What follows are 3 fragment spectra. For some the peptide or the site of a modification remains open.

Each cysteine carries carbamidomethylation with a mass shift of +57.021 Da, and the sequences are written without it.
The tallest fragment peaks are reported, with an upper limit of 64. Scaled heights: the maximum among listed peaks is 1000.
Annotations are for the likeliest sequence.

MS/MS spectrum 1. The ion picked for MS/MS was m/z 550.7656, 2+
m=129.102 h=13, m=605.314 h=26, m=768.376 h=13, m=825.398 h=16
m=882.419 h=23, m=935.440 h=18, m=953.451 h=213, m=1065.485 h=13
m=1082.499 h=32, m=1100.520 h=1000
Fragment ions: b10 935.440, y5-NH3 605.314, y6-NH3 768.376, y7-NH3 825.398, y8-NH3 882.419, parent 1100.520
Peptide call: GGSGGYGSRRF
Conf.: 60%

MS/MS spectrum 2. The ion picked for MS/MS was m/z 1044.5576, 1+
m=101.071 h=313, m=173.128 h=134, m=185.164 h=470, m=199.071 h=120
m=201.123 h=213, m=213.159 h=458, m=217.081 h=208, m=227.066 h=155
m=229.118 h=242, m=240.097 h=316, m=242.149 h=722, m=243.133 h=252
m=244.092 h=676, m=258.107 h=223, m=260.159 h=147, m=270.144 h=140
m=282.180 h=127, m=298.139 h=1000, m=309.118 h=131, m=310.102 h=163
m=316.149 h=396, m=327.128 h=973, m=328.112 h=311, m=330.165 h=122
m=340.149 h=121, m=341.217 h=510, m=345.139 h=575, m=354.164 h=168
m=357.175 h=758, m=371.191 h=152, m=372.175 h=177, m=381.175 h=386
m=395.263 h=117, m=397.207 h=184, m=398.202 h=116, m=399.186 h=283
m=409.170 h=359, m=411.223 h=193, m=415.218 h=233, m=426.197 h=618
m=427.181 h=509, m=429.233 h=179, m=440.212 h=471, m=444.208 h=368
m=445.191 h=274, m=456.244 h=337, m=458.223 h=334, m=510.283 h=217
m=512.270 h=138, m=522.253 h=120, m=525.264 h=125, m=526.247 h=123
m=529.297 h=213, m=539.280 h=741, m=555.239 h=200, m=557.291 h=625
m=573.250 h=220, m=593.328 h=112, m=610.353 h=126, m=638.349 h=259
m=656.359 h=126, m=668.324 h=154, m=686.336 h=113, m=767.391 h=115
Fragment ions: y2 +QL 260.159, b2 +VL 213.159, b3 +Q 341.217, b4 +D 456.244, b5 +T 557.291, b6 +V 656.359, y2-H2O 242.149, y3-H2O 371.191, y6-H2O 686.336, b5-H2O 539.280, b6-H2O 638.349, b7-H2O 767.391, a2 185.164, a5 529.297, internal DTV-H2O 298.139, internal DTV 316.149, internal QDT-H2O 327.128, internal TVE 330.165, internal QDT 345.139, internal LQD 357.175, internal QDTV 444.208, internal DTVE 445.191, internal LQDT 458.223, Imm-Q 101.071
Peptide call: VLQDTVEQL
Conf.: 95%
Elemental formula: C45H77N11O17
Bond coverage: 6 of 8
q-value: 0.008
Stretches of unproven order: V1-L2, Q8-L9

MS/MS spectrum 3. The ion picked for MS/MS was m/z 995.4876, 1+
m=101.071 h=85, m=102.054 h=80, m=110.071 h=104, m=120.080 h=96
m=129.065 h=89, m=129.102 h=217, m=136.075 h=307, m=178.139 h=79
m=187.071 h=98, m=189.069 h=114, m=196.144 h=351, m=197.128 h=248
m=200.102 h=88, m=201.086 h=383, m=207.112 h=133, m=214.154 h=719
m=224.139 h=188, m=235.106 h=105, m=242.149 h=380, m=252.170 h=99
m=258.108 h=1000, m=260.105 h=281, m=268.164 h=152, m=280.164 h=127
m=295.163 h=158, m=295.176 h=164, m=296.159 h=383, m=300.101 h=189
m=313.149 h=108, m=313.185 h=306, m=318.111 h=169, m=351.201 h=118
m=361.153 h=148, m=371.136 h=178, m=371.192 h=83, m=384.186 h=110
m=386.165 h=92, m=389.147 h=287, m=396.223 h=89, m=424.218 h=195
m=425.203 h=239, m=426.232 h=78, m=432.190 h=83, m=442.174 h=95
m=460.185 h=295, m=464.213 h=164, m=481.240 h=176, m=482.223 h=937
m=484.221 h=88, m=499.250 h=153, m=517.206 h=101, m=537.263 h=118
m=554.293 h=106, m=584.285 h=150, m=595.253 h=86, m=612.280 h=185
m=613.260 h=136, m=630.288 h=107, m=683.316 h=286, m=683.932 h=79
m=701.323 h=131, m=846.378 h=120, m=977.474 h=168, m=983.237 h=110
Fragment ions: y2 +YI 295.163, b2 +QI 242.149, b3 +A 313.185, b5 +EG 499.250, b6 +M 630.288, b7 +A 701.323, b4-H2O 424.218, b4-NH3 425.203, b5-H2O 481.240, b5-NH3 482.223, b6-H2O 612.280, b6-NH3 613.260, b8-H2O 846.378, a1 101.071, a2 214.154, parent-H2O 977.474, internal AEG 258.108, internal GMA 260.105, internal EGM-H2O 300.101, internal EGM 318.111, internal IAEG 371.192, internal AEGM 389.147, Imm-E 102.054, Imm-Y 136.075
Peptide call: QIAEGMAYI
Conf.: 95%
Elemental formula: C44H70N10O14S
Bond coverage: 5 of 8
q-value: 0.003
Stretches of unproven order: Q1-I2, E4-G5, Y8-I9

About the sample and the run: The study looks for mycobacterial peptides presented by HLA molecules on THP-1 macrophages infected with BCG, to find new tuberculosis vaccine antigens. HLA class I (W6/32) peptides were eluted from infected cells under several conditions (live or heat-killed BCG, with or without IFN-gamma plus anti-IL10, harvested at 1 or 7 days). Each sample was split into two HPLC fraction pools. No enzymatic digestion preceded the measurement of these peptides. Acquisition instrument: Orbitrap Fusion Lumos.